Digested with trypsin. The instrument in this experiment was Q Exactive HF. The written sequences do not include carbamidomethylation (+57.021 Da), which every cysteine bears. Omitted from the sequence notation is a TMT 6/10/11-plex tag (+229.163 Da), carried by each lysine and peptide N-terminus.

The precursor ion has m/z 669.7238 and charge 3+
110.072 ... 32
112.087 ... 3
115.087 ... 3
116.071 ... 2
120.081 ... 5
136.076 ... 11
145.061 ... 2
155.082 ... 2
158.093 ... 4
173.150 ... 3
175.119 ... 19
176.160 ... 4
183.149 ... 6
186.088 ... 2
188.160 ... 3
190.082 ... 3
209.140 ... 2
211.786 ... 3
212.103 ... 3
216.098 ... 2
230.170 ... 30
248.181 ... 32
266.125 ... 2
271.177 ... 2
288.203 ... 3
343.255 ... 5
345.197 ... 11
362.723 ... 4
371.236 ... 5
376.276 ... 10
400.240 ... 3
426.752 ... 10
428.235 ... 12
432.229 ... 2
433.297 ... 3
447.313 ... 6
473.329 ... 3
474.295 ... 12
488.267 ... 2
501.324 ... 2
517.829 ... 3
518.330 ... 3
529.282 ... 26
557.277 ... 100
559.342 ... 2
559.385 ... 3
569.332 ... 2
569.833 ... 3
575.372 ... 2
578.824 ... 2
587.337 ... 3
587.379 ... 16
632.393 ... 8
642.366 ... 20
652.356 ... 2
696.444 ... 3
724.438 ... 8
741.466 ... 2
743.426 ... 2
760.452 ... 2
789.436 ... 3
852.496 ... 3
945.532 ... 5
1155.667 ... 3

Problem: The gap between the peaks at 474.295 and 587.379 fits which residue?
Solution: The observed gap, 113.084, agrees with the residue mass of leucine or isoleucine (L/I), 113.084.

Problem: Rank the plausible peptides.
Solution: IMIHQPLGGAQGQAK (confidence 0.99)

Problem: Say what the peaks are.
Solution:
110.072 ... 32 imm H
112.087 ... 3 n/a
115.087 ... 3 n/a
116.071 ... 2 n/a
120.081 ... 5 n/a
136.076 ... 11 n/a
145.061 ... 2 n/a
155.082 ... 2 n/a
158.093 ... 4 n/a
173.150 ... 3 n/a
175.119 ... 19 n/a
176.160 ... 4 n/a
183.149 ... 6 n/a
186.088 ... 2 int(GGA)
188.160 ... 3 n/a
190.082 ... 3 n/a
209.140 ... 2 n/a
211.786 ... 3 n/a
212.103 ... 3 n/a
216.098 ... 2 n/a
230.170 ... 30 tag ion
248.181 ... 32 n/a
266.125 ... 2 n/a
271.177 ... 2 n/a
288.203 ... 3 n/a
343.255 ... 5 b1
345.197 ... 11 n/a
362.723 ... 4 b4 2+
371.236 ... 5 n/a
376.276 ... 10 y1
400.240 ... 3 n/a
426.752 ... 10 b5 2+
428.235 ... 12 n/a
432.229 ... 2 n/a
433.297 ... 3 n/a
447.313 ... 6 y2
473.329 ... 3 n/a
474.295 ... 12 b2
488.267 ... 2 n/a
501.324 ... 2 n/a
517.829 ... 3 n/a
518.330 ... 3 n/a
529.282 ... 26 n/a
557.277 ... 100 n/a
559.342 ... 2 n/a
559.385 ... 3 a3
569.332 ... 2 n/a
569.833 ... 3 n/a
575.372 ... 2 y3
578.824 ... 2 n/a
587.337 ... 3 n/a
587.379 ... 16 b3
632.393 ... 8 y4
642.366 ... 20 y11 2+
652.356 ... 2 n/a
696.444 ... 3 a4
724.438 ... 8 b4
741.466 ... 2 n/a
743.426 ... 2 y5-NH3
760.452 ... 2 y5
789.436 ... 3 n/a
852.496 ... 3 b5
945.532 ... 5 y8
1155.667 ... 3 y10

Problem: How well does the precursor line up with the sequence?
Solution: Theory gives m/z 669.7240; the error is then -0.3 ppm.

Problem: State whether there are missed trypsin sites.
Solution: Missed cleavages: none.